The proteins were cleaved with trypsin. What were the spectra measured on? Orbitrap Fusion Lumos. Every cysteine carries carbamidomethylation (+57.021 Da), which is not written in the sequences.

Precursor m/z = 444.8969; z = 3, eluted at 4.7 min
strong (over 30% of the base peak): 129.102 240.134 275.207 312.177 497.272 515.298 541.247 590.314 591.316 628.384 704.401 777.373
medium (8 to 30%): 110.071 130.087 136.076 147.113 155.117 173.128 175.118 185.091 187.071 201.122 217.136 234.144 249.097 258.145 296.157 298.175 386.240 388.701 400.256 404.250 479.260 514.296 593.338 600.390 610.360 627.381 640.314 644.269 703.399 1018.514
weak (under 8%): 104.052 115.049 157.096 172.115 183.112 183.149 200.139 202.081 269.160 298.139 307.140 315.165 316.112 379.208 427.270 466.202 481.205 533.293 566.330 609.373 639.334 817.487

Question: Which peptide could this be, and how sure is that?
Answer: GGSLLQHVGGDHR (very high)

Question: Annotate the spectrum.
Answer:
| m/z | ion |
|---|---|
| 175.118 | y1 |
| 312.177 | y2 |
| 541.247 | y5 |
| 640.314 | y6 |
| 777.373 | y7 |
| 1018.514 | y9 |
| 115.049 | b2 |
| 202.081 | b3 |
| 315.165 | b4 |
| 110.071 | immonium H |

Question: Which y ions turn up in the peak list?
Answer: y1, y2, y5, y6, y7 and y9.

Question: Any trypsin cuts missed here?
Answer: None.